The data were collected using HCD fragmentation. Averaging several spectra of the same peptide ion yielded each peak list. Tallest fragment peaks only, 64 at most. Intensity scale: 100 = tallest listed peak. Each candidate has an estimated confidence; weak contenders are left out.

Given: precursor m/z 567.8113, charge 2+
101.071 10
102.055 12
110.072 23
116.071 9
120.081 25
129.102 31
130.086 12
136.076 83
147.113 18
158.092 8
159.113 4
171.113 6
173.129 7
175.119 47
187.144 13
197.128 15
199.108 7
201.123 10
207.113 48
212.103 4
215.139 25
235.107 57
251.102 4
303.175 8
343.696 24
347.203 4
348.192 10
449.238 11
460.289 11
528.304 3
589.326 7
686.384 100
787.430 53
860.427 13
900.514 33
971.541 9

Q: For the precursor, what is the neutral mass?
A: That works out to 1133.608 Da: (m/z − 1.00728) × 2.

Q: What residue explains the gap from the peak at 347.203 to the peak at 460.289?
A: The separation is 113.086, consistent with leucine or isoleucine (L/I) at residue mass 113.084.

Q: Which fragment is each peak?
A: y1 = 175.119; y3 = 347.203; y4 = 460.289; y5 = 589.326; y6 = 686.384; y6^2+ = 343.696; y7 = 787.430; y8 = 900.514; y9 = 971.541; b2 = 235.107; b3 = 348.192; b4 = 449.238; y1-NH3 = 158.092; a2 = 207.113; internal-TP-CO = 171.113; internal-IT-CO = 187.144; internal-IT-H2O = 197.128; internal-TP = 199.108; internal-IT = 215.139; imm E = 102.055; imm Y = 136.076

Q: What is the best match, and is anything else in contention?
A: YAITPEIATR
Assignment confidence: 0.99

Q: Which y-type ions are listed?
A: y1, y3, y4, y5, y6, y7, y8 and y9.